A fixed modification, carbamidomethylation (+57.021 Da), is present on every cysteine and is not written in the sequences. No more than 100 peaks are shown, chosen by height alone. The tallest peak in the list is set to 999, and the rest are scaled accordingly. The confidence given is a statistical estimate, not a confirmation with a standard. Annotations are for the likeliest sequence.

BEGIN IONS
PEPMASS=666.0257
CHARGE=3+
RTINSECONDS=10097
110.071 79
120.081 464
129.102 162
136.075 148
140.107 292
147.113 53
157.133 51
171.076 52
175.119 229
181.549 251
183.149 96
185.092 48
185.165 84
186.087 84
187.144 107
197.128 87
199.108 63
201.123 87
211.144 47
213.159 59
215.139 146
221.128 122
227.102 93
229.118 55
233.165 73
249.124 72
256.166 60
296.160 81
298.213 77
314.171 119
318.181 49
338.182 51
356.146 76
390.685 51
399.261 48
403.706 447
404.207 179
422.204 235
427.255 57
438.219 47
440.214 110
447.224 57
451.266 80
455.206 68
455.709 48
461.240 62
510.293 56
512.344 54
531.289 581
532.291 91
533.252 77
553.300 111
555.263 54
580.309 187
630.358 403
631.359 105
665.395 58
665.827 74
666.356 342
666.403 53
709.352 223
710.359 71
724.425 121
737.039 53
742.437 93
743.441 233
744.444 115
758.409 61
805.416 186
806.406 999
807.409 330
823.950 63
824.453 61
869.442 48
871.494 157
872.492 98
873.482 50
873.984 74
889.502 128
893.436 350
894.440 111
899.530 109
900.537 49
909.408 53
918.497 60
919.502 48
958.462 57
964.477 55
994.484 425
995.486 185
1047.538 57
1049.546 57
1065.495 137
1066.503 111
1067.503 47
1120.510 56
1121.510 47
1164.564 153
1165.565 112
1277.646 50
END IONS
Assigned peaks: 175.119 = y1, 338.182 = y2, 451.266 = y3, 580.309 = y4, 709.352 = y5, 806.406 = y6, 403.706 = y6²⁺, 893.436 = y7, 447.224 = y7²⁺, 994.484 = y8, 215.139 = b2, 512.344 = b4, 742.437 = b6, 889.502 = b7, 438.219 = y7-H2O²⁺, 197.128 = b2-H2O, 724.425 = b6-H2O, 871.494 = b7-H2O, 187.144 = a2, 185.092 = int SP, 199.108 = int PE-CO, 221.128 = int TF-CO, 227.102 = int PE, 249.124 = int TF, 296.160 = int K[Propionyl]E-H2O, 298.213 = int LK[Propionyl], 314.171 = int K[Propionyl]E, 356.146 = int PEE, 399.261 = int TLK[Propionyl], 427.255 = int LK[Propionyl]E, 120.081 = imm(F), 136.075 = imm(Y), 404.207 = y6²⁺ M+1, 710.359 = y5 M+1, 807.409 = y6 M+1, 872.492 = b7-H2O M+1, 894.440 = y7 M+1, 995.486 = y8 M+1
Peptide candidates:
  ITLK[Propionyl]ETFLTSPEELYR | 90%
Elemental formula: C92H146N20O29
Calculated monoisotopic mass: 1995.0565 Da
Mass error: -0.6 ppm
Explained intensity: 50%
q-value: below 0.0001

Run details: Species listed for the study: Escherichia coli and Homo sapiens. Sample details: strain: A549; material: cells; treatment: no fixation; dose: 1 mM labeling reagent; time: 30 min labeling; medium: Ham's F-12K with 10% FBS. Digest: trypsin. The mass spectrometer used was Orbitrap Eclipse, with HCD as the fragmentation method.